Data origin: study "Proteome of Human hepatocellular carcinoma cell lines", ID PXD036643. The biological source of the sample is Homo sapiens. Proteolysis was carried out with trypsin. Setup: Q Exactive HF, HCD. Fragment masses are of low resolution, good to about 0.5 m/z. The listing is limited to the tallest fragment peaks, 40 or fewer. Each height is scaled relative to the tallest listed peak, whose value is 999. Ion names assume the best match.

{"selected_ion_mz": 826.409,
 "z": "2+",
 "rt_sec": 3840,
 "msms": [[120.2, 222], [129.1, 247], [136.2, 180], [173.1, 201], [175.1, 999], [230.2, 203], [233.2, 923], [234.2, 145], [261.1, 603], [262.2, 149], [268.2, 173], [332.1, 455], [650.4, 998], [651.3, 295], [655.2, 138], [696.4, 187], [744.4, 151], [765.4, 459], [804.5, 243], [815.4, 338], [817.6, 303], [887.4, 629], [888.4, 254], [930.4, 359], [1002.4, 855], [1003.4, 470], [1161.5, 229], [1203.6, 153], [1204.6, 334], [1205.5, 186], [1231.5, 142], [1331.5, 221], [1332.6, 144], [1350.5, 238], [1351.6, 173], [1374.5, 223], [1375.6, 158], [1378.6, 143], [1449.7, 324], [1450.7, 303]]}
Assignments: 175.1 y1 +R, 650.4 y5, 765.4 y6 +D, 696.4 y12^2, 261.1 b2 +FI, 332.1 b3 +A, 651.3 b6 +VGY, 887.4 b8 +VD[Cation:Na], 1002.4 b9 +D, 1231.5 b11 +TQ, 1378.6 b12 +F, 1374.5 y12-NH3, 233.2 a2, 1203.6 a11 or y10-H2O, 817.6 precursor-H2O^2, 136.2 immonium Y, 888.4 b8 iso1, 1003.4 b9 iso1, 1375.6 y12-NH3 iso1
Peptide call: FIAVGYVDDTQFVR with a sodium ion in place of a proton (+21.982 Da); the site is not settled
Conf.: fairly high, 90%
Alternatives: n/a
Protein: HLA class I histocompatibility antigen, A alpha chain (HLA-A, P04439); Protein positions: 46-59